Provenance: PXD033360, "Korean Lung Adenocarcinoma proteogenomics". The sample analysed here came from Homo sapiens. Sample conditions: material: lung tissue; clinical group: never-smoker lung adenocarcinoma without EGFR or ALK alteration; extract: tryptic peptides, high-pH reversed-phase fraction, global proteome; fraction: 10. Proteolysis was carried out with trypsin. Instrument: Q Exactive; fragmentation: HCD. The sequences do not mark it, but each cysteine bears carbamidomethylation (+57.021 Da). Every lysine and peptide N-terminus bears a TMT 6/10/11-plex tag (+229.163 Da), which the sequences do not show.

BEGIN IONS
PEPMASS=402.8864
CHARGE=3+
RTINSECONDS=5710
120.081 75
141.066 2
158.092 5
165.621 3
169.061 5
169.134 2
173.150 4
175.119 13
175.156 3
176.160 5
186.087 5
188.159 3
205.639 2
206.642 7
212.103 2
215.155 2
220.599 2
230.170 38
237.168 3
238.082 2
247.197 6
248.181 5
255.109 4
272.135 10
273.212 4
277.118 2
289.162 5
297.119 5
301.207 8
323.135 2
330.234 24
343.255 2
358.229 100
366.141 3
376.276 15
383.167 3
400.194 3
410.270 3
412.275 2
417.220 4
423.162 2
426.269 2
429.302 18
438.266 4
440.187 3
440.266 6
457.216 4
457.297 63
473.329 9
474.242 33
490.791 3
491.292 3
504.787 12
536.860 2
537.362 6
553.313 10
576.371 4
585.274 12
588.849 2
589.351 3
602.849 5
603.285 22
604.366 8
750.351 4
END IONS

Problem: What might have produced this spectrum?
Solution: QVFEGQNR
Est. probability: 99%

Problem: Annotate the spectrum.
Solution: y_1 = 175.12 | y_2 = 289.16 | y_3 = 417.22 | y_4 = 474.24 | y_5 = 603.29 | y_6 = 750.35 | b_1 = 358.23 | b_2 = 457.30 | b_3 = 604.37 | y_1-NH3 = 158.09 | y_2-NH3 = 272.14 | y_3-NH3 = 400.19 | y_4-NH3 = 457.22 | y_5-H2O = 585.27 | b_2-NH3 = 440.27 | a_1 = 330.23 | a_2 = 429.30 | a_3 = 576.37 | internal GQ = 186.09 | internal FE = 277.12 | F immonium = 120.08 | intact tag = 230.17

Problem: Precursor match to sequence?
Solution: By calculation the m/z is 402.8858, which means an error of +1.5 ppm.

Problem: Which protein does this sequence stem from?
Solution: Protein ERGIC-53 (LMAN1, P49257), residues 333 to 340.

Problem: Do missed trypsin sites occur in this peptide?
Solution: Count: 0.

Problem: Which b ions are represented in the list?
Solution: b1, b2 and b3.